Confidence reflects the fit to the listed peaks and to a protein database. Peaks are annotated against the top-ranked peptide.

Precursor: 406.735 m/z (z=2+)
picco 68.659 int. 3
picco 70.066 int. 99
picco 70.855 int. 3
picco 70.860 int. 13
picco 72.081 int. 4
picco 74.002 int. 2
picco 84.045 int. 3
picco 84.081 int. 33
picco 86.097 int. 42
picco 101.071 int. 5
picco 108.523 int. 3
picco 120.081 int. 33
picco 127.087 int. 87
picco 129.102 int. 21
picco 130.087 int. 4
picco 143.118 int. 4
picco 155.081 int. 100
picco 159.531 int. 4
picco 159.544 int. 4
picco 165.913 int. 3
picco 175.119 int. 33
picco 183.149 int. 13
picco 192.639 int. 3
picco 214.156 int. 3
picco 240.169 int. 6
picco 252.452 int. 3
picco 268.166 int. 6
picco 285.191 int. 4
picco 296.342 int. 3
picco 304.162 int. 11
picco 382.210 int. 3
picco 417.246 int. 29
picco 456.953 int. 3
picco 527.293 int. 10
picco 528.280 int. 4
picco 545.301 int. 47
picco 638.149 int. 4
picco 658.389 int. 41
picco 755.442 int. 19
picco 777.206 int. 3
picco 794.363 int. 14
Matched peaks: 175.119 y1 | 304.162 y2 | 417.246 y3 | 545.301 y4 | 658.389 y5 | 755.442 y6 | 155.081 b2 | 268.166 b3 | 527.293 y4-H2O | 528.280 y4-NH3 | 127.087 a2 | 240.169 a3 | 70.066 immonium P | 84.045 immonium E-H2O | 86.097 immonium L/I | 101.071 immonium Q
Shortlist:
1. GPLQLER (0.99)
Molecular formula: C35H61N11O11 | Calculated mass: 811.4552 Da | Share of listed intensity explained: 74% | Cleavages seen: 6 of 6 | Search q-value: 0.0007 | From protein: Leucine-rich alpha-2-glycoprotein (LRG1, P02750) | Residues: 210-216

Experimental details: The origin of the sample is Homo sapiens. Conditions of this sample: material: cerebrospinal fluid. The proteins underwent trypsin digestion. Acquired on Q Exactive. Fragment m/z values are singly charged equivalents where a charge could be assigned, and as recorded otherwise.